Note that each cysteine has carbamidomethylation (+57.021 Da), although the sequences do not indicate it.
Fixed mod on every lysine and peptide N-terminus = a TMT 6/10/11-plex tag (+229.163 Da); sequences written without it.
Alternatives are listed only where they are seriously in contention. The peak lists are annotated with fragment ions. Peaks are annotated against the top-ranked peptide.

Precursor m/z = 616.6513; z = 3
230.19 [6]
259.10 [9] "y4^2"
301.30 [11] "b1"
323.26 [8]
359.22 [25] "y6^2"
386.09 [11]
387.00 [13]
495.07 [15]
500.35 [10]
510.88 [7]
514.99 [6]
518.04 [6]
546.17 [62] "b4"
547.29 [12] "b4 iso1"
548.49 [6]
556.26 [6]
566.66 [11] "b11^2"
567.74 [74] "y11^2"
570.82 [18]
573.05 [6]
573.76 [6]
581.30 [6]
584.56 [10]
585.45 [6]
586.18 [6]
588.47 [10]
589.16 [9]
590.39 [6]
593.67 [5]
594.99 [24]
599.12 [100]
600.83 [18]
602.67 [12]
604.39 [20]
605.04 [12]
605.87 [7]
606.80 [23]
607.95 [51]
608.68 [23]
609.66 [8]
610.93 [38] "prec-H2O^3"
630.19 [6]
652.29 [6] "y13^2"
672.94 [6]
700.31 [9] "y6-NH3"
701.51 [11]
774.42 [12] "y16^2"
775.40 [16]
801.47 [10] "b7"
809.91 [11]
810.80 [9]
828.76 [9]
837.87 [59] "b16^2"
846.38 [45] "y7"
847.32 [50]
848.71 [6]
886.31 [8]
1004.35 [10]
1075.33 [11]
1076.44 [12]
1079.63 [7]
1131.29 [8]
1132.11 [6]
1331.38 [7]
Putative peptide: ASSAAPSGSGEAESVRR 0.99
Chemical formula: C71[13C]4H127N24[15N]O29
Calculated mass: 1846.9336 Da
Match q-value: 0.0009
Precursor neutral mass: 1846.932 Da
Order not fixed by the main ion series: S2-A4, A5-P6, G8-G10, A12-E13, S14-R16

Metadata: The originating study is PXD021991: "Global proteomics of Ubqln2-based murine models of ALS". The study's record names Homo sapiens and Mus musculus. Sample details: material: hippocampus; tmt channels: Ubqln2 knockout and wild type littermates mixed; method: TMT10-plex SPS-MS3, Orbitrap Fusion; fraction: 6. The protease used was trypsin. The technique used to fragment the peptides was CID. Fragment m/z values are accurate only to about 0.5.